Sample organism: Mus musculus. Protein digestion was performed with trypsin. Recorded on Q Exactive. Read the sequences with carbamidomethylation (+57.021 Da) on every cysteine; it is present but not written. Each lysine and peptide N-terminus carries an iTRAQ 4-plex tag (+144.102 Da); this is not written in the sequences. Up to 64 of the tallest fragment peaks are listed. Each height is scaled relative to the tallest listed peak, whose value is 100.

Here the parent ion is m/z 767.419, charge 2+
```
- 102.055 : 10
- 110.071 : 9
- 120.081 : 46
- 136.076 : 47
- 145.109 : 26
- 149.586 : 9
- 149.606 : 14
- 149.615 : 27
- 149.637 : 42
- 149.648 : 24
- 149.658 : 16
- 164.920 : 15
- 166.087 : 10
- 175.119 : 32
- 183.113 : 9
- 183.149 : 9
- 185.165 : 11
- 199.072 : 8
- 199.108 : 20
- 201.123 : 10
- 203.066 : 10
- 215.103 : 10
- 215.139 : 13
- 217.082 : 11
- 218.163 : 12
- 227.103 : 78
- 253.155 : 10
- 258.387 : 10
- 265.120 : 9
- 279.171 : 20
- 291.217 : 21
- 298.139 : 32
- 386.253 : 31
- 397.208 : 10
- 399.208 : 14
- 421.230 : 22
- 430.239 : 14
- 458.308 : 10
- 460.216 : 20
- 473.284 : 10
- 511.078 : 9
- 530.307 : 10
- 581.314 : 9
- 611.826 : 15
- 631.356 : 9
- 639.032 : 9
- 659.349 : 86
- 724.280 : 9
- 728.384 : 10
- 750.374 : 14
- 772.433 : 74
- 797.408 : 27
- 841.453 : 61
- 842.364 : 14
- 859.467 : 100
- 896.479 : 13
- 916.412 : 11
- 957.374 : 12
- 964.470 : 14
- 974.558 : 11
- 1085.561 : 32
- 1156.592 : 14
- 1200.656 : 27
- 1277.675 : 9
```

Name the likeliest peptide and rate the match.
LQSGELSPEAVLF
Assignment confidence: confident, 99%

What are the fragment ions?
y1	166.087
y2	279.171
b2	386.253
b3	473.284
b4	530.307
b5	659.349
b6	772.433
b7	859.467
b9	1085.561
b10	1156.592
b7-18	841.453
a5	631.356
int. PEA	298.139
int. PEAV	397.208
imm. E	102.055
imm. F	120.081
whole tag	145.109

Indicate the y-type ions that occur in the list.
y1 and y2.